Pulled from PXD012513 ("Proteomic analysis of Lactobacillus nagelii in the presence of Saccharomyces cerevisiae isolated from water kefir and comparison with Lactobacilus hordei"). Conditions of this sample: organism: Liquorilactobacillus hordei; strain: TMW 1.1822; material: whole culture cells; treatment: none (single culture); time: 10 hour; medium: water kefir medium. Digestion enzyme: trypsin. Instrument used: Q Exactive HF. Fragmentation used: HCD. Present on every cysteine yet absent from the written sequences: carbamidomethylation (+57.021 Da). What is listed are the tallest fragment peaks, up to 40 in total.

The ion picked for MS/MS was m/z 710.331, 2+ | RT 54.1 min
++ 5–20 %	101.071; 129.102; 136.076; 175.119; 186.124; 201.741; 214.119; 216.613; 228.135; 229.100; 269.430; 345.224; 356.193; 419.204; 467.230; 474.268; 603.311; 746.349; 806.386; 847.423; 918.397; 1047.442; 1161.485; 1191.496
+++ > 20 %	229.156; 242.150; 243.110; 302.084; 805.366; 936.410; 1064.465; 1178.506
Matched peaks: y8 (936.41) | y7 (805.37) | y10 (1178.51) | y9 (1064.47) | NQ internal (243.11) | b3 (242.15) | IN internal (228.14) | y1 (175.12) | b4 (356.19) | y3 (345.22) | y5 (603.31) | y10-NH3 (1161.49) | y9-NH3 (1047.44) | y8-H2O (918.40) | b5-NH3 (467.23) | y4 (474.27) | a2 (101.07)
Ranked matches:
1. GAINQMSDEEGLR (very high, 99%)
PTMs: none
Molecular formula: C56H94N18O23S
Intensity explained: 69%
Bond coverage: 8 of 12
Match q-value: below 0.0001
Observed mass: 1418.647 Da
Order not fixed by the main ion series: G1-I3, S7-D8, G11-L12